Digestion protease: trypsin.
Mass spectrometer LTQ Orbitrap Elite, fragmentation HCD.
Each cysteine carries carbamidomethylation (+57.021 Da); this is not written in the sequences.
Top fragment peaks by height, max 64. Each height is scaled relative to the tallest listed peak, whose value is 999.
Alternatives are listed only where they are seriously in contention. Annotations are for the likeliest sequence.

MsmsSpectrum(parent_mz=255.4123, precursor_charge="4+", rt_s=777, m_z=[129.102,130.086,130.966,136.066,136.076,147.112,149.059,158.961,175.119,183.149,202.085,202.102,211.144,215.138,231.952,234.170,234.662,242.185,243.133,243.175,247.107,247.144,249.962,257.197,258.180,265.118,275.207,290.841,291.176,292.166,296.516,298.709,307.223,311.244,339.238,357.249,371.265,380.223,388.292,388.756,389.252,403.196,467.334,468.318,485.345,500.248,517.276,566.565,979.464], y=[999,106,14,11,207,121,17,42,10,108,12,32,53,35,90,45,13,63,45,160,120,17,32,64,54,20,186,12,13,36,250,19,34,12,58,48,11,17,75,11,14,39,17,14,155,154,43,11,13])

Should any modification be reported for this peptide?
None to report.

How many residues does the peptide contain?
Residues: 8.

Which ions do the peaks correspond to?
147.112 [y1 +K]; 275.207 [y2 +K]; 388.292 [y3 +I]; 485.345 [y4 +P]; 243.175 [y4++]; 307.223 [y5++ +K]; 388.756 [y6++ +Y]; 243.133 [b2 +LE]; 129.102 [y1-H2O]; 130.086 [y1-NH3]; 257.197 [y2-H2O]; 258.180 [y2-NH3]; 371.265 [y3-NH3]; 467.334 [y4-H2O]; 468.318 [y4-NH3]; 234.662 [y4-NH3++]; 298.709 [y5-NH3++]; 215.138 [a2]; 339.238 [int(KPI)]; 136.076 [Imm-Y]

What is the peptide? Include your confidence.
LEYKPIKK, 99%

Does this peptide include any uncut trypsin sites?
1: after K7.

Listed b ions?
b2.